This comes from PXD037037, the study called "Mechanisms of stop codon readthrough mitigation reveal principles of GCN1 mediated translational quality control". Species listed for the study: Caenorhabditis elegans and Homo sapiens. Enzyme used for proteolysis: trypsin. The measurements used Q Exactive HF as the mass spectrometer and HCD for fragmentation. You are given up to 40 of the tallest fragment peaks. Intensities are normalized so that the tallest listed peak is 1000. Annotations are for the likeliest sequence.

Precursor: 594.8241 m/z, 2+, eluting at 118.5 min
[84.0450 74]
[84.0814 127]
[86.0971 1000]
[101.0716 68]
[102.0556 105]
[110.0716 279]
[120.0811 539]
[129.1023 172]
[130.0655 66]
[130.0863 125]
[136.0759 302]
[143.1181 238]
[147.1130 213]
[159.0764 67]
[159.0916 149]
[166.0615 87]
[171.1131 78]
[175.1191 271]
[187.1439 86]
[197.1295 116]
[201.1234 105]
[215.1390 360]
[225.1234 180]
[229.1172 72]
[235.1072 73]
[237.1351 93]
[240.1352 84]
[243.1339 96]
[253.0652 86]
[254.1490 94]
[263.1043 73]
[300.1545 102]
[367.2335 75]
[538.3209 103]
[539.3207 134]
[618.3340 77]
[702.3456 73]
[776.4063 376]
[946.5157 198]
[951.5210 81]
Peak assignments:
175.1191 y1
618.3340 y5
776.4063 y7
946.5157 y9
243.1339 b2
300.1545 b3
225.1234 b2-H2O
102.0556 a1
215.1390 a2
143.1181 LG-CO internal
159.0764 GT internal
171.1131 LG internal
84.0450 imm. E-H2O
86.0971 imm. L/I
159.0916 imm. W
Best candidate: ELGIGTWSGIR - 99%
PTMs: none
Chemical formula: C53H85N15O16
Calculated mass: 1187.6299 Da
Source protein: CBS domain-containing protein (aakg-2, O02168)
Neutral mass: 1187.634 Da
Order not fixed by the main ion series: E1-L2, G5-T6, W7-I10